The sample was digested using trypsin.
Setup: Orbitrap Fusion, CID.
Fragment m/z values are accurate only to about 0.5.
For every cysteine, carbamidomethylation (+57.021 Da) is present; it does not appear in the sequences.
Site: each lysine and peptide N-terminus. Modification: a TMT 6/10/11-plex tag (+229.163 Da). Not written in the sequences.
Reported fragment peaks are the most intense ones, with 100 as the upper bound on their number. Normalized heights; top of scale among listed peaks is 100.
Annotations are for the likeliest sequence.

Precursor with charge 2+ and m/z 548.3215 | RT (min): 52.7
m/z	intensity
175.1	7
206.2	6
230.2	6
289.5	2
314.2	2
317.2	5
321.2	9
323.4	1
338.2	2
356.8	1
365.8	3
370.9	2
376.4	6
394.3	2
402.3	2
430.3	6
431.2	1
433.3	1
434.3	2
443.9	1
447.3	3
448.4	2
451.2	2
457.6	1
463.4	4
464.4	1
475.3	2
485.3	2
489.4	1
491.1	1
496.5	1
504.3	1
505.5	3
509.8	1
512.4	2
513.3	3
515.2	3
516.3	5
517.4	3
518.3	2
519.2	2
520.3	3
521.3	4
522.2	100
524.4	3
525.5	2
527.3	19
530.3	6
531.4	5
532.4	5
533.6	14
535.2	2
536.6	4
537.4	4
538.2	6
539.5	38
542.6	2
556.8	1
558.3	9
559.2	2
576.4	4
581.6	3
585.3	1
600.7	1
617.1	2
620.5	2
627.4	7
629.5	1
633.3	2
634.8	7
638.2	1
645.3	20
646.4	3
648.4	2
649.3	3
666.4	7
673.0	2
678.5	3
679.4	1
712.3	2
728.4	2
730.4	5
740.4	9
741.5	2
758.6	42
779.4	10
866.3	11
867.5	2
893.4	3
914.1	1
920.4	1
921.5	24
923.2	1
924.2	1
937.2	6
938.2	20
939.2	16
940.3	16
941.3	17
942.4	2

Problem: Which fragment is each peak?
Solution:
y1	175.1
y2	338.2
y4	538.2
y5	666.4
y6	779.4
b1	317.2
b2	430.3
b3	558.3
b4	645.3
b5	758.6
b6	921.5
y2-NH3	321.2
y3-NH3	434.3
y4-H2O	520.3
y4-NH3	521.3
y5-NH3	649.3
b4-H2O	627.4
b5-H2O	740.4
a3	530.3
parent-H2O++	539.5
b2 isotope	431.2
b3 isotope	559.2
b4 isotope	646.4
b5-H2O isotope	741.5

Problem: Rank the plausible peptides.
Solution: SLQSLYR - 99%

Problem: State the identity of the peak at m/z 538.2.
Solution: The ion observed at m/z 538.2 is y4. It represents the last 4 residues (SLYR), charge 1+.

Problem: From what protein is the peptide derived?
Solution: Transcription factor RFX3 (RFX3, P48380), residues 352 to 358; it is shared, with other genes numbering 1.

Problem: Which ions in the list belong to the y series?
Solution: y1, y2, y4, y5 and y6.

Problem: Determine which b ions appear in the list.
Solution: b1, b2, b3, b4, b5 and b6.